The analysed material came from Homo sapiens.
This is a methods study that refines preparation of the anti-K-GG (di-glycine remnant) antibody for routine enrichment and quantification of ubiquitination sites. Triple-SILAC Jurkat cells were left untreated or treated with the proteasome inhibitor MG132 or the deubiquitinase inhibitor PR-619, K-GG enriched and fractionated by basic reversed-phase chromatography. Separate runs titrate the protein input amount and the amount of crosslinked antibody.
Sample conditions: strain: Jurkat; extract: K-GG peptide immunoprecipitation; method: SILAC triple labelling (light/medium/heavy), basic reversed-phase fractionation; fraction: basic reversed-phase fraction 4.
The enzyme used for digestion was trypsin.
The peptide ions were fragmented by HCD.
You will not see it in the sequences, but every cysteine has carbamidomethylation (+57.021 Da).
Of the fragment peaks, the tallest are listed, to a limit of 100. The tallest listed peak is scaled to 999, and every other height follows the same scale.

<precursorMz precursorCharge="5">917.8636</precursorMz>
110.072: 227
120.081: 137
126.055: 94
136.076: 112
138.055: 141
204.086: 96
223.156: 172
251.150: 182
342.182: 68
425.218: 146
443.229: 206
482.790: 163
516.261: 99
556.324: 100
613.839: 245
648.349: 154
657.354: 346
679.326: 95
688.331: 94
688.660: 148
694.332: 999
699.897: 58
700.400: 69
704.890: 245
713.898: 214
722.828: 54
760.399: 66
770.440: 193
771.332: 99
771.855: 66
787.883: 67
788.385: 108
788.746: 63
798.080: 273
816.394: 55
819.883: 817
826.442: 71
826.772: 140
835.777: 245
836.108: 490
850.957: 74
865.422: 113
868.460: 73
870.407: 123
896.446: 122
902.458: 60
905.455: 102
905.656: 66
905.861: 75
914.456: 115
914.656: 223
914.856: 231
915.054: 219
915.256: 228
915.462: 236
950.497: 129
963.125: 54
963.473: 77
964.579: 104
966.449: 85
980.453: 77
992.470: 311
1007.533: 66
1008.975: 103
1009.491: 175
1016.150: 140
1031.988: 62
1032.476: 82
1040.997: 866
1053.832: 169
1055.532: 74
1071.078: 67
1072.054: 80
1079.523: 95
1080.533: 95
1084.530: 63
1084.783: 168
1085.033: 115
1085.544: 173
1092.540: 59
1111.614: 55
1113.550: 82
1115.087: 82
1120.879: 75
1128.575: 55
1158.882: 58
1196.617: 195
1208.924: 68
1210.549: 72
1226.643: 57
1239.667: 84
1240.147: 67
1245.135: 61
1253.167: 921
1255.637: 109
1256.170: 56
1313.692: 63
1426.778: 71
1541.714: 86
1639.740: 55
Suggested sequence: HILRPYLAFDSILCEALQHNLPPFTPPPHTEDSVYPM(ox)PR
How sure: 99%
Molecular formula: C210H314N54O58S2
Calculated mass: 4584.2722 Da
Bonds covered: 21 of 38
Observed mass: 4584.282 Da
Ion assignments:
694.332 y18+++
1253.167 b21++
1040.997 y18++
819.883 y14++
836.108 b21+++ isotope
657.354 b11++
992.470 y17++
798.080 b20+++
704.890 b12-H2O++
613.839 b10++
835.777 b21+++
914.856 precursor-NH3^5 2nd isotope
110.072 H immonium
914.656 precursor-NH3^5 isotope
915.054 precursor-NH3^5 3rd isotope
713.898 b12++
443.229 int(PPFT)
1196.617 b20++
770.440 b13++
251.150 b2
223.156 a2
1053.832 y27+++
482.790 b8++
648.349 b11-H2O++
1016.150 y26+++
120.081 F immonium
950.497 b16++
870.407 y15++
914.456 precursor-NH3^5
865.422 y7
136.076 Y immonium
788.385 y14-CH4SO++ isotope
964.579 b8
556.324 b9++
516.261 y4
679.326 y5
1541.714 y13
1032.476 y18-NH3++
980.453 y8
1210.549 y10
1426.778 b12
342.182 int(PPF)
787.883 y14-CH4SO++
1071.078 b18++
1313.692 b11
1031.988 y18-H2O++
1158.882 y30+++
722.828 y12++